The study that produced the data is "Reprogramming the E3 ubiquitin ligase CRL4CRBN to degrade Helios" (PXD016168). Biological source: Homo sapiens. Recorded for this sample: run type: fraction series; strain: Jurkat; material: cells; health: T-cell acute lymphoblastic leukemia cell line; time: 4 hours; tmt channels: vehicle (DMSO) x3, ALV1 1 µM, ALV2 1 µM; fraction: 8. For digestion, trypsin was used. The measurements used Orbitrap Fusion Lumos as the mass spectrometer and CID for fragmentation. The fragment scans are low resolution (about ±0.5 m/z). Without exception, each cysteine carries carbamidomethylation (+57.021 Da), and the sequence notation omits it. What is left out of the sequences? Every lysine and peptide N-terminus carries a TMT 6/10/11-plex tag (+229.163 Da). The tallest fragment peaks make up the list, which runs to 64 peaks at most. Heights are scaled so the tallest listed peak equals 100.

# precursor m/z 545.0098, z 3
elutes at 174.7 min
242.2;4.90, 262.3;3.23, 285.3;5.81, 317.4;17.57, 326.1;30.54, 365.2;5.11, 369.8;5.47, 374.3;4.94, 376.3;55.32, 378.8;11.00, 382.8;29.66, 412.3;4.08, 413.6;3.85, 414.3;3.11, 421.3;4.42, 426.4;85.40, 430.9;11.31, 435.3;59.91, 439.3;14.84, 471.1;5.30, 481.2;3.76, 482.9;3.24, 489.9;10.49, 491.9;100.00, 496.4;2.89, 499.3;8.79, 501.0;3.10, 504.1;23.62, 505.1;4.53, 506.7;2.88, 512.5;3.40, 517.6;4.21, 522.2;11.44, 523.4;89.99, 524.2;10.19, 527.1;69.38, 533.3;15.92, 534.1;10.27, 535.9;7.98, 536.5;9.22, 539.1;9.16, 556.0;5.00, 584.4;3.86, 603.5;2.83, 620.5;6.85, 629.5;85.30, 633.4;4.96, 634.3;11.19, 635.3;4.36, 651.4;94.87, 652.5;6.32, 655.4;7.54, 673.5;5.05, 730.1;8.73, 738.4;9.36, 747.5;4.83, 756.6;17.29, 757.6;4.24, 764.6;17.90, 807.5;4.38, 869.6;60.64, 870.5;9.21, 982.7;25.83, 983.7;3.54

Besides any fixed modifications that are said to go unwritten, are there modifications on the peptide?
Yes, this peptide carries oxidation on M9.

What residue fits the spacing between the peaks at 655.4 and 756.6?
A residue mass of 101.0, that of threonine (T), matches the observed gap of 101.2.

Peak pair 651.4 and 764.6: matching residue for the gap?
It works out to 113.2, which fits leucine or isoleucine (L/I) (residue mass 113.1).

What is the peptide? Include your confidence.
LQIATLLQM[Oxidation]K (99%)

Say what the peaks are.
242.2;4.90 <?>, 262.3;3.23 <y2++>, 285.3;5.81 <?>, 317.4;17.57 <?>, 326.1;30.54 <?>, 365.2;5.11 <?>, 369.8;5.47 <b5-H2O++>, 374.3;4.94 <?>, 376.3;55.32 <y1>, 378.8;11.00 <b5++>, 382.8;29.66 <y4++>, 412.3;4.08 <?>, 413.6;3.85 <?>, 414.3;3.11 <?>, 421.3;4.42 <?>, 426.4;85.40 <b6-H2O++>, 430.9;11.31 <?>, 435.3;59.91 <b6++>, 439.3;14.84 <y5++>, 471.1;5.30 <?>, 481.2;3.76 <?>, 482.9;3.24 <b7-H2O++>, 489.9;10.49 <y6++>, 491.9;100.00 <b7++>, 496.4;2.89 <?>, 499.3;8.79 <?>, 501.0;3.10 <?>, 504.1;23.62 <?>, 505.1;4.53 <?>, 506.7;2.88 <?>, 512.5;3.40 <?>, 517.6;4.21 <?>, 522.2;11.44 <?>, 523.4;89.99 <y2>, 524.2;10.19 <y2 isotope>, 527.1;69.38 <?>, 533.3;15.92 <?>, 534.1;10.27 <?>, 535.9;7.98 <?>, 536.5;9.22 <?>, 539.1;9.16 <p-H2O+++>, 556.0;5.00 <b8++>, 584.4;3.86 <b3>, 603.5;2.83 <?>, 620.5;6.85 <b9-H2O++>, 629.5;85.30 <b9++>, 633.4;4.96 <?>, 634.3;11.19 <y3-NH3>, 635.3;4.36 <y3-NH3 isotope>, 651.4;94.87 <y3>, 652.5;6.32 <y3 isotope>, 655.4;7.54 <b4>, 673.5;5.05 <?>, 730.1;8.73 <?>, 738.4;9.36 <?>, 747.5;4.83 <y4-NH3>, 756.6;17.29 <b5>, 757.6;4.24 <b5 isotope>, 764.6;17.90 <y4>, 807.5;4.38 <?>, 869.6;60.64 <b6>, 870.5;9.21 <b6 isotope>, 982.7;25.83 <b7>, 983.7;3.54 <b7 isotope>

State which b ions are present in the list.
b3, b4, b5, b6, b7, b8 and b9.

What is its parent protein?
Protein Spindly (SPDL1, Q96EA4), residues 298 to 307.

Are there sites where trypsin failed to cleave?
No, none.